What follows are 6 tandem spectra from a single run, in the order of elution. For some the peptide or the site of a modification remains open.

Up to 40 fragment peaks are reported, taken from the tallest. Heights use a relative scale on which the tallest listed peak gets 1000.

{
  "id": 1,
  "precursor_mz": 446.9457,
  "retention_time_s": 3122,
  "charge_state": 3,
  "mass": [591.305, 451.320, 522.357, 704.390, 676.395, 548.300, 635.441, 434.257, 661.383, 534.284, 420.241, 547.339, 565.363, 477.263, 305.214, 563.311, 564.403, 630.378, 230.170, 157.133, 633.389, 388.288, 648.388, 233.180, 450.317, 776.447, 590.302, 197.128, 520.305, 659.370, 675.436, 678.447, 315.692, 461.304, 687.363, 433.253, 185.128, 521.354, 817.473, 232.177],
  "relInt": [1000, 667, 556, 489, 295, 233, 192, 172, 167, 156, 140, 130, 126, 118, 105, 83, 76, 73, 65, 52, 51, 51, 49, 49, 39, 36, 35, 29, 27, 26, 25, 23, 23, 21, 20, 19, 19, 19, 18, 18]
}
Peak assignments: 451.32 (y1 +K[+304.2071]) | 522.36 (y2 +A) | 635.44 (y3 +L) | 420.24 (b1 +[+304.2071]-D) | 534.28 (b2 +N) | 591.31 (b3 +G) | 704.39 (b4 +L) | 817.47 (b5 +L) | 687.36 (b4-NH3) | 563.31 (a3) | 676.40 (a4) | 157.13 (int(LA-CO)) | 185.13 (int(LA)) | 305.21 (cleaved tag)
Proposed sequence: [+304.2071]-DNGLLAK[+304.2071]
Assignment confidence: 90%
Runners-up: none
Mass error: -0.8 ppm
Backbone bonds with an ion: 6 of 6

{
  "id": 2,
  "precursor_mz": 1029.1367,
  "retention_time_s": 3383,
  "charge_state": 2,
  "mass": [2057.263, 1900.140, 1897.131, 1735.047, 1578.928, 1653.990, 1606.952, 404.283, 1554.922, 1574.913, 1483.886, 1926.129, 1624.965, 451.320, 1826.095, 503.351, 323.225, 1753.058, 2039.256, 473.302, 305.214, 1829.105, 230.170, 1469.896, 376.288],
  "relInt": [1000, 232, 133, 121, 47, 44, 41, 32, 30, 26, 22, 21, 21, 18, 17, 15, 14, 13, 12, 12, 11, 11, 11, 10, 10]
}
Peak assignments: none
Proposed sequence: none found

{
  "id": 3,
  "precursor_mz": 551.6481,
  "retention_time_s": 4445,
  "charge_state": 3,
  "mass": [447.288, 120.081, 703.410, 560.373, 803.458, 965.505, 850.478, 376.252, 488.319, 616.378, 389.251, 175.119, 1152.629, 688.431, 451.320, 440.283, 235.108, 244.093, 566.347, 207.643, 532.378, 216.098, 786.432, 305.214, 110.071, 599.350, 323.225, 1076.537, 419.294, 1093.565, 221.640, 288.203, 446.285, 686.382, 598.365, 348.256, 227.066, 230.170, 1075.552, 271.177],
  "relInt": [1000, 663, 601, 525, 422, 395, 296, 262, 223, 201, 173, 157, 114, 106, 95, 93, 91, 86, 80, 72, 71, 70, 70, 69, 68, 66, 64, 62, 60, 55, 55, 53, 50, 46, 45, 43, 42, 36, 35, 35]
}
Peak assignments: 175.12 (y1 +R) | 965.51 (y8) | 1093.57 (y9 +Q) | 376.25 (b1 +[+304.2071]-A) | 447.29 (b2 +A) | 560.37 (b3 +L) | 688.43 (b4 +Q) | 1075.55 (y9-H2O) | 1076.54 (y9-NH3) | 348.26 (a1) | 419.29 (a2) | 532.38 (a3) | 235.11 (int(AY)) | 305.21 (cleaved tag)
Proposed sequence: [+304.2071]-AALQTAYVEVQR
Assignment confidence: 75%
Runners-up: none

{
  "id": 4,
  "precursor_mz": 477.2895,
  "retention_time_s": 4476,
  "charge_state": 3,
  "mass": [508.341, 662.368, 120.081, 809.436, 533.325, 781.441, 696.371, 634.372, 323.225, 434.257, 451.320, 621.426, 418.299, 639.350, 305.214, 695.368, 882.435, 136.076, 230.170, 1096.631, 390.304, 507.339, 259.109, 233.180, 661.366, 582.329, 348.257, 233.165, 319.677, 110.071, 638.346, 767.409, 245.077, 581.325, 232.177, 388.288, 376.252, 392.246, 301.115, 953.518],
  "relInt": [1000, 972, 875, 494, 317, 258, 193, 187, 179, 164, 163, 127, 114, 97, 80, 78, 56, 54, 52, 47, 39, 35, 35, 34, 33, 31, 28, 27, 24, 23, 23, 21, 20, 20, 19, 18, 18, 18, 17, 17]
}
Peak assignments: 451.32 (y1 +K[+304.2071]) | 508.34 (y2 +G) | 621.43 (y3 +I) | 418.30 (b1 +[+304.2071]-I) | 533.33 (b2 +D) | 662.37 (b3 +E) | 809.44 (b4 +F) | 390.30 (a1) | 634.37 (a3) | 781.44 (a4) | 245.08 (int(DE)) | 120.08 (immonium F) | 305.21 (cleaved tag)
Proposed sequence: [+304.2071]-IDEFIGK[+304.2071]
Assignment confidence: 90%
Runners-up: none
Mass error: -0.5 ppm
Backbone bonds with an ion: 6 of 6
Protein match: Zinc finger protein ZPR1 (Zpr1, A6J476)

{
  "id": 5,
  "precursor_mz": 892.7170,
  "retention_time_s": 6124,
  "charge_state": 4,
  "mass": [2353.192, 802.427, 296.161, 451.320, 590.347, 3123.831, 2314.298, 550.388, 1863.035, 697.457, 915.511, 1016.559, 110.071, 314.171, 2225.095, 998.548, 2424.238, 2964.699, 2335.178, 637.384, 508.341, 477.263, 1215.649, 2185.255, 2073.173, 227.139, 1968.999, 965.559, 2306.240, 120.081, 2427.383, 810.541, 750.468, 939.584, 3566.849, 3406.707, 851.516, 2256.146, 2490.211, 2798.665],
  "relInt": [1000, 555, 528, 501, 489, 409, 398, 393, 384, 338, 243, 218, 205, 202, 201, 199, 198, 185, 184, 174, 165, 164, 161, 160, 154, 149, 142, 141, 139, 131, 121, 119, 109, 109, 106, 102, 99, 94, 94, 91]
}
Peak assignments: none
Proposed sequence: no peptide assigned

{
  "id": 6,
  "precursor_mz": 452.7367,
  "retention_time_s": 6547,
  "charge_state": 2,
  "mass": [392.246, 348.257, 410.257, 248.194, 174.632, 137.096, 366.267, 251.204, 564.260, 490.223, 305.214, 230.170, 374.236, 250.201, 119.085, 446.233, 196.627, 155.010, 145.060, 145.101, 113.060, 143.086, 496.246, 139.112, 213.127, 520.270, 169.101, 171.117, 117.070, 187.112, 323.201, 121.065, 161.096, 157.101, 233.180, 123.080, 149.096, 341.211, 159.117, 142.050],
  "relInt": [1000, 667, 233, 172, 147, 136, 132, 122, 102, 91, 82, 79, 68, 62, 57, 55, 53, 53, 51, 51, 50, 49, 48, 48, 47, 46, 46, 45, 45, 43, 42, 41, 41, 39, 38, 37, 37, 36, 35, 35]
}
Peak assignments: none
Proposed sequence: no confident match

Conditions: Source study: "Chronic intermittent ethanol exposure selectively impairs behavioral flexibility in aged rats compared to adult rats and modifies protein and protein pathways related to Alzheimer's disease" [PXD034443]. Sample species: Rattus norvegicus. Recorded for this sample: material: hippocampus; time: aged (70 weeks old at start); tmt mix: ethanol gavage and water gavage rats; fraction: 6. The enzyme used for digestion was trypsin. Instrument | Q Exactive HF.